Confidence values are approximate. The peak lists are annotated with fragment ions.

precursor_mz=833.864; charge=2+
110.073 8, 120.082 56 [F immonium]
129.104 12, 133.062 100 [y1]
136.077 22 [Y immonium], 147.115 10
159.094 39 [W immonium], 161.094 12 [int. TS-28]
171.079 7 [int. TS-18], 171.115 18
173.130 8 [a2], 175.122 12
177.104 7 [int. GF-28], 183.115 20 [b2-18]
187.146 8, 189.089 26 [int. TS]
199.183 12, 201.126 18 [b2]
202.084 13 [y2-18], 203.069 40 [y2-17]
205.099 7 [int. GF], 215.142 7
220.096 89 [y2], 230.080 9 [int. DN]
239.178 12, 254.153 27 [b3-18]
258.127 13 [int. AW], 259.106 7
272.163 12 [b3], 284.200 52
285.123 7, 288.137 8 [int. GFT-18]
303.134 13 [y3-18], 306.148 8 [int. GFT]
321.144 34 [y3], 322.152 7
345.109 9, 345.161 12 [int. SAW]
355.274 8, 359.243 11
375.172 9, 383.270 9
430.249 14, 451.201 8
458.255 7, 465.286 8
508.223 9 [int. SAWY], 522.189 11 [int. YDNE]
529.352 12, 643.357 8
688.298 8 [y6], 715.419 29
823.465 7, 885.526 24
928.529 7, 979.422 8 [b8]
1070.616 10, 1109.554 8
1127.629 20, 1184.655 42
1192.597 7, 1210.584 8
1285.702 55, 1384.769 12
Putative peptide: ISAWYDNEYGFTSN - 0.90
PTMs: none
Calculated mass: 1665.6947 Da
Cleavages seen: 6 of 13
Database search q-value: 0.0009
Observed mass: 1665.713 Da
Order not fixed by the main ion series: I1-S2, W4-E8, Y9-F11

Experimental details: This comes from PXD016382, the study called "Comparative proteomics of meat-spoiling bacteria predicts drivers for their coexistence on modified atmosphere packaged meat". Cells lysed in 8 M urea by bead beating, reduced (DTT), alkylated (chloroacetamide), trypsin digested, desalted; nanoLC C18 50 min gradient on Q Exactive HF-X, DDA, HCD, positive mode, label-free quantification. Conditions of this sample: material: bacterial cells; medium: meat simulation medium; time: exponential growth phase. Peptides were produced with trypsin as the protease. Measured on Q Exactive HF-X (HCD).